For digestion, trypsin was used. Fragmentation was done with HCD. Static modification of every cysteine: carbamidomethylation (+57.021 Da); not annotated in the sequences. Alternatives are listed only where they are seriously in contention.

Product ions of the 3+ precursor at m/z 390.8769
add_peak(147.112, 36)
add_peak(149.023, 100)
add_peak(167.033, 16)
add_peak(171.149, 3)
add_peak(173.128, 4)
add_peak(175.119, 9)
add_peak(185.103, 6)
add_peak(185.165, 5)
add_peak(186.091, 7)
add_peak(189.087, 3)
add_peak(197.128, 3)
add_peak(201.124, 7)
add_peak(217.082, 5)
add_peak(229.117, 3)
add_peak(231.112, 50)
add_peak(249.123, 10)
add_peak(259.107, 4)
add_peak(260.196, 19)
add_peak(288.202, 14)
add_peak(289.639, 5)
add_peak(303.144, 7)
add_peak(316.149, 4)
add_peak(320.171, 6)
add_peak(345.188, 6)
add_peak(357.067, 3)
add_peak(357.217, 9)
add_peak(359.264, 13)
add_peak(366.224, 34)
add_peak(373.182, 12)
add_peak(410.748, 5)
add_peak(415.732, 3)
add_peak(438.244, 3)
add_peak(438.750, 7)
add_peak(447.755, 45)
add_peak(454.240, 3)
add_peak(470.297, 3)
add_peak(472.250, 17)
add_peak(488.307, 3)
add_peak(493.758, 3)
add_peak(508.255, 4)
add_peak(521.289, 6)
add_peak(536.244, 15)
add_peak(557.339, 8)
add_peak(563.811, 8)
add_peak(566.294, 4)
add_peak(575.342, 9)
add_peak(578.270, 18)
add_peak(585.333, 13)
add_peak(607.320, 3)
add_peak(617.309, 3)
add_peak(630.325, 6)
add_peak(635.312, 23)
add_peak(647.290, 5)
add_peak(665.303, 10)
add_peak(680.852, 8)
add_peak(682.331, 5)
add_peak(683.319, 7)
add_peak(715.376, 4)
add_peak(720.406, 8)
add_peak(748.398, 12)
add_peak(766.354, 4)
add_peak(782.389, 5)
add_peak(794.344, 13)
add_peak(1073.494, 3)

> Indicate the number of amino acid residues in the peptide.
Length: 9 residues.

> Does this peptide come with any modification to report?
Modifications to report: none.

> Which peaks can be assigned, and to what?
y1 at 147.112, a2 at 249.123, b2-H2O at 259.107, y2 at 260.196, b4-H2O 2+ at 289.639, internal SEV at 316.149, y6-H2O 2+ at 357.217, y3 at 359.264, y6 2+ at 366.224, internal RSE at 373.182, y7-H2O 2+ at 438.750, y7 2+ at 447.755, y4-H2O at 470.297, internal RSEV at 472.250, y4 at 488.307, y8 2+ at 521.289, internal YRSE at 536.244, y5 at 575.342, b4-H2O at 578.270, b5-H2O at 665.303, b5 at 683.319, b6-H2O at 794.344

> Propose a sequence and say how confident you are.
EFYRSEVIK
Confidence: confident

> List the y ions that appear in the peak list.
y1, y2, y3, y4, y5, y6, y7 and y8.

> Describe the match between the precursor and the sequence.
The computed m/z is 390.8766; the error is therefore +0.7 ppm.

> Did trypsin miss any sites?
The chain stayed uncut after R4, which makes 1.